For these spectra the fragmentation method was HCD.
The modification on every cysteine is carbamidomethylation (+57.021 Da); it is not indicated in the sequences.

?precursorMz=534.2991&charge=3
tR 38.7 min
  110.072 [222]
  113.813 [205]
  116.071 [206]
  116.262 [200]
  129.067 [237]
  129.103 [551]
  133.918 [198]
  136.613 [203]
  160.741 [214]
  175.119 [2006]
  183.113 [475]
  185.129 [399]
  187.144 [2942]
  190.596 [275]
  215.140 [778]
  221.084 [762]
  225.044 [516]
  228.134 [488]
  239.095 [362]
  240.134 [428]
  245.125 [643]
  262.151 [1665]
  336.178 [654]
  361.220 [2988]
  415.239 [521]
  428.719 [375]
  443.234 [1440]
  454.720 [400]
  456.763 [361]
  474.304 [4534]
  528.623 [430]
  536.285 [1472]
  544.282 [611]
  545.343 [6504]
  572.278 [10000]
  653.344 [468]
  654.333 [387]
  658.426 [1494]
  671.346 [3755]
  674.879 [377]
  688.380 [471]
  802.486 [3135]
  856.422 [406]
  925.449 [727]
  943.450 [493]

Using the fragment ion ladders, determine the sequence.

The precursor at m/z 534.2991, charge 3+, has a neutral mass of 1599.875 Da.

y series, C-terminal residue first, counted from water plus a proton (19.018):
y1 175.119: +156.101 = R
y2 262.151: +87.032 = S
y3 361.220: +99.069 = V
y4 474.304: +113.084 = L/I
y5 545.343: +71.039 = A
y6 658.426: +113.083 = L/I
y8 802.486: +144.060 = tentatively G + S, order unknown
Spacing between the final y ion and MH+: 798.40 = an unresolved gap

Starting from a proton (1.007), the b series reads from the N-terminus:
b(n) 443.234: +442.227 = an unresolved gap
b(n) 572.278: +129.044 = E
b(n) 671.346: +99.068 = V
b(n) 856.422: +185.076 = tentatively A + N, or G + Q, order unknown
b(n) 943.450: +87.028 = S

Across the two ladders, b 671.346 to the complement of y 802.486: 128.06 = Q
Across the two ladders, b 856.422 to the complement of y 802.486: 57.02 = G

Reading, N- to C-terminus: {442.227}EVQGSLALVSR (unresolved stretches are given as masses). I and L are not distinguished.

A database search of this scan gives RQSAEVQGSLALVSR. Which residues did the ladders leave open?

442.227: RQSA, 442.229 by calculation
Whole peptide: calculated 1599.869 Da, measured 1599.875.

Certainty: 99%
Assigned peaks: 175.119 [y1] | 185.129 [internal LA] | 228.134 [internal VQ] | 245.125 [y2-NH3] | 262.151 [y2] | 336.178 [b6++] | 361.220 [y3] | 415.239 [a4] | 428.719 [b8++] | 443.234 [b4] | 456.763 [y9-H2O++] | 474.304 [y4] | 528.623 [parent-NH3+++] | 544.282 [a5] | 545.343 [y5] | 572.278 [b5] | 653.344 [b6-H2O] | 654.333 [b6-NH3] | 658.426 [y6] | 671.346 [b6] | 802.486 [y8] | 856.422 [b8] | 925.449 [b9-H2O] | 943.450 [b9]